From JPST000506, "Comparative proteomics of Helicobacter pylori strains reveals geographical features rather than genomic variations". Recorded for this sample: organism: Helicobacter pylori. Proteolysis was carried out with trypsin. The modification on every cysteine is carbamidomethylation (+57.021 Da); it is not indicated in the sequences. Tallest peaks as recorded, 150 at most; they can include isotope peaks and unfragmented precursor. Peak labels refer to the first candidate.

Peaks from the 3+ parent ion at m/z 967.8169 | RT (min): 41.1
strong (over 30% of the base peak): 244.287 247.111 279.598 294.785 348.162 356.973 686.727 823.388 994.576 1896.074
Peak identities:
- y8, 994.576
- b2 +VM[Oxidation], 247.111
- b3 +T, 348.162
Candidate: VM[Oxidation]TQEETGQTLIGGM[Oxidation]GELHLEIIVDR [60%] or anything else [40%]